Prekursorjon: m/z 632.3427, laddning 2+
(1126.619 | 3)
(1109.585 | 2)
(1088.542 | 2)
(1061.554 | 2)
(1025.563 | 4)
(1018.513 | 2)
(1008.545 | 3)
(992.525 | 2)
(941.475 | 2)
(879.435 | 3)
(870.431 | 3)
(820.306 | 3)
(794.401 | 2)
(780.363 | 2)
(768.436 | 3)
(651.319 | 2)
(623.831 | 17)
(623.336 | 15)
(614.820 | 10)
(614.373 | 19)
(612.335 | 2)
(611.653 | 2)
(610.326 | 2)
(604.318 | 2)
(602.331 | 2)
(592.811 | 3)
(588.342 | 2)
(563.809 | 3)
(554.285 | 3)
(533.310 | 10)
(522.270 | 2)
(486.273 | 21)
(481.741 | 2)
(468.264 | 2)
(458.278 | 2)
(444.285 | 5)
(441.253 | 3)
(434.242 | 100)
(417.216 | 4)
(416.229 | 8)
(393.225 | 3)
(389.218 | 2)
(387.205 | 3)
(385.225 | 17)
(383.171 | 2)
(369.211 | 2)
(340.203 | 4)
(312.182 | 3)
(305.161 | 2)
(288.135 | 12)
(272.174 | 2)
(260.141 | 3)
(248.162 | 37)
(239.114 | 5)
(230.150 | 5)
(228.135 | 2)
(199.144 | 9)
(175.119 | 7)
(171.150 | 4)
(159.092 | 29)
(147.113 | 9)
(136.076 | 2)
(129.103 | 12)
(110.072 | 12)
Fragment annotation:
m/z 110.072: H immonium
m/z 159.092: W immonium
m/z 175.119: y1
m/z 239.114: b2
m/z 272.174: y2
m/z 383.171: b4
m/z 441.253: y7++
m/z 563.809: y10++
m/z 623.336: prec-H2O++
m/z 623.831: prec-NH3++
m/z 768.436: y6
m/z 992.525: b9
m/z 1008.545: y9-NH3
m/z 1025.563: y9
m/z 1109.585: y10-NH3
m/z 1126.619: y10
Best hit: HTGSIGPWRPR [99%]
Modifications: none
Formula: C56H86N20O14
Monoisotopic mass: 1262.6632 Da
Mass error: +6.0 ppm
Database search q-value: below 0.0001
Protein match: Large ribosomal subunit protein uL3 (rpl3, Q6LX10)
Organism: Methanococcus maripaludis
Order not shown by the fragments: G3-S4, G6-R9
Looks chimeric with: VQRVEEEAFR [z=2] - b2 228.135, y3 393.225, y4 522.270, b7 870.431, b8 941.475, b9 1088.542

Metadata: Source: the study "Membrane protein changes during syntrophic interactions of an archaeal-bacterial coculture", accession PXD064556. The study covers Nitratidesulfovibrio vulgaris str. Hildenborough and Methanococcus maripaludis S2. Experimental condition: material: whole cells; medium: CCMA medium, anaerobic, 37 °C; time: stationary phase. Enzymatic digestion was performed using trypsin. Recorded with HCD fragmentation (instrument: Orbitrap Exploris 480).